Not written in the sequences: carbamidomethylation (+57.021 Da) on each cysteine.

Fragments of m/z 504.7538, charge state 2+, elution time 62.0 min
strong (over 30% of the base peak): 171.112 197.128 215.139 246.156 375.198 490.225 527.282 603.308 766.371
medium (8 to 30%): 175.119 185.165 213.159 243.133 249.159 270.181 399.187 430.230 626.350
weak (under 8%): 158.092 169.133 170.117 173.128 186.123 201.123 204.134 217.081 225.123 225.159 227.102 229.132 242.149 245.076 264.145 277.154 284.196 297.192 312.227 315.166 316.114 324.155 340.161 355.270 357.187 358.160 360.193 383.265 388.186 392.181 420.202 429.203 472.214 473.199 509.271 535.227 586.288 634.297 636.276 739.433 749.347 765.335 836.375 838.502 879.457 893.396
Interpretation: EIYLDEAR
Reliability: weak
Close rivals: EIYIDEAR - weak
Fragment assignments, assuming the first:
y1 175.119
y2 246.156
y3 375.198
y4 490.225
y5 603.308
y6 766.371
y7 879.457
b2 243.133
y1-NH3 158.092
y2-NH3 229.132
y3-H2O 357.187
y4-H2O 472.214
y4-NH3 473.199
y6-NH3 749.347
b2-H2O 225.123
b3-H2O 388.186
a2 215.139
internal DE-CO 217.081
internal DE 245.076
internal IY-CO 249.159
internal IY 277.154
internal DEA 316.114
internal LDE 358.160
internal YLD 392.181
Likely also present: VAVIVPPEGK/2 at m/z 504.81, with b2 171.112, y2 204.134, b3 270.181, b4 383.265, y4 430.230, y5 527.282, y6 626.350, y7 739.433, y8 838.502

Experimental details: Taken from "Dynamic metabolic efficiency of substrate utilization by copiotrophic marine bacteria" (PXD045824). The study covers Alteromonas macleodii and Ruegeria pomeroyi DSS-3. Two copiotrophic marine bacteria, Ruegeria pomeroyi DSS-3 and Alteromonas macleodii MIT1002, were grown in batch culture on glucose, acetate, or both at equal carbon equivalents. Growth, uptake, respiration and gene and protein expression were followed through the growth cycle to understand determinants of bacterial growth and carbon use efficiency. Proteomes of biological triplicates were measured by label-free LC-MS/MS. Proteolysis was carried out with trypsin. Mass spectrometer: Orbitrap Fusion.